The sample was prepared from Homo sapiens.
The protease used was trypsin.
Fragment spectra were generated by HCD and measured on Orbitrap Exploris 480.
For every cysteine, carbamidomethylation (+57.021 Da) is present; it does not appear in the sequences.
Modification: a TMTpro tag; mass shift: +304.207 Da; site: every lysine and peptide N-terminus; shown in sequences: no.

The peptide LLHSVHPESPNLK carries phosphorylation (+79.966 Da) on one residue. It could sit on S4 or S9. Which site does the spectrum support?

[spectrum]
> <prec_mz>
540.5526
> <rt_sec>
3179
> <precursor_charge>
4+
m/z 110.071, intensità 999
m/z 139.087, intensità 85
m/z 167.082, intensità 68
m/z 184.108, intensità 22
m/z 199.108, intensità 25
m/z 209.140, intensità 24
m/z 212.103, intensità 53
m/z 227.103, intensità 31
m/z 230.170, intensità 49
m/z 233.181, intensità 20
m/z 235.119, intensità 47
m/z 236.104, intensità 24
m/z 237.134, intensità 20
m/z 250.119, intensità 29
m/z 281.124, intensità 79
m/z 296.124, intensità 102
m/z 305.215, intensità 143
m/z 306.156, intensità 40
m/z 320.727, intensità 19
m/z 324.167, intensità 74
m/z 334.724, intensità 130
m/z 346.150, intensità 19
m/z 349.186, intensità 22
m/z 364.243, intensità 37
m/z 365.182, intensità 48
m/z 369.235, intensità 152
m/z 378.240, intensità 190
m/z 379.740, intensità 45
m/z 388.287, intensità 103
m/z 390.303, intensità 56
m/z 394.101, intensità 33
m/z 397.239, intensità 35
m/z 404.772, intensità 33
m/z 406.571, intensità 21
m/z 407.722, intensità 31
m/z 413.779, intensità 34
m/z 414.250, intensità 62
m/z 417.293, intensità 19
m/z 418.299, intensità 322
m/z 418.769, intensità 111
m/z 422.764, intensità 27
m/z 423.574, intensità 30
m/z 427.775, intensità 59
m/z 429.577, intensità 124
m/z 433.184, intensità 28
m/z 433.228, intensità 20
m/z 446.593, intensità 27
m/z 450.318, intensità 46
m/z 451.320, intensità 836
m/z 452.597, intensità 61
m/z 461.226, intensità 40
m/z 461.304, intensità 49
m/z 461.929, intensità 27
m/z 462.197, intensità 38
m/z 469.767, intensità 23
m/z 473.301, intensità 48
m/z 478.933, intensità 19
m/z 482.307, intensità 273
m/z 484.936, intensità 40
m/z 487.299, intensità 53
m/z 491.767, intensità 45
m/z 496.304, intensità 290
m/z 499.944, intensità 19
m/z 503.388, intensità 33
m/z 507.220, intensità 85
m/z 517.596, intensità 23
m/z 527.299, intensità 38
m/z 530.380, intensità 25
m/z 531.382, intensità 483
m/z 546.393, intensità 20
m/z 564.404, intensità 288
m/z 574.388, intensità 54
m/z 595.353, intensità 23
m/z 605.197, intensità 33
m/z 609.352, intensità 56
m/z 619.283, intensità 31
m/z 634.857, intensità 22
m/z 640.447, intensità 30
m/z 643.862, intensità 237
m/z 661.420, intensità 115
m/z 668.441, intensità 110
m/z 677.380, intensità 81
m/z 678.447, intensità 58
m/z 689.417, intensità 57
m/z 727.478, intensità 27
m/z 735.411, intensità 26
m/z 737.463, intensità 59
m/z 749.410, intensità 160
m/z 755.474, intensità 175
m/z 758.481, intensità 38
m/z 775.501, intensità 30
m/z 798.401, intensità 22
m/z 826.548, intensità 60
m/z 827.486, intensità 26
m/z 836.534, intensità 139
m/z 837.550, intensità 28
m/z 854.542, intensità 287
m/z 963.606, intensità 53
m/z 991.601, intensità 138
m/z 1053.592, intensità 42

On the basis of b4^2 at 378.240, b6^2 at 496.304 and b5 at 854.542, the site that fits is S9, not S4. Answer: S9 (LLHSVHPES[Phospho]PNLK).

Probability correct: 0.99
Ions assigned: 110.071 = imm(H); 184.108 = internal-PN-CO; 199.108 = internal-PE-CO; 209.140 = internal-VH-CO; 212.103 = internal-PN; 227.103 = internal-PE; 235.119 = internal-HP; 237.134 = internal-VH; 305.215 = intact tag; 306.156 = internal-HSV-H2O; 324.167 = internal-HSV; 334.724 = b3^2; 369.235 = b4-H2O^2; 378.240 = b4^2; 379.740 = y4-NH3^2; 390.303 = a1; 394.101 = internal-PES[Phospho]; 406.571 = b8^3; 418.299 = b1; 418.769 = b5-H2O^2; 422.764 = y5-H3PO4^2; 427.775 = b5^2; 451.320 = y1; 461.226 = internal-HSVH; 487.299 = b6-H2O^2; 496.304 = b6^2; 503.388 = a2; 531.382 = b2; 546.393 = y2-H2O; 564.404 = y2; 605.197 = internal-PES[Phospho]PN; 609.352 = b8^2; 640.447 = a3; 643.862 = b9-H3PO4^2; 661.420 = y3-NH3; 668.441 = b3; 678.447 = y3; 727.478 = a4; 737.463 = b4-H2O; 749.410 = b11-H3PO4^2; 755.474 = b4; 775.501 = y4; 798.401 = b11^2; 826.548 = a5; 836.534 = b5-H2O; 854.542 = b5; 963.606 = a6; 991.601 = b6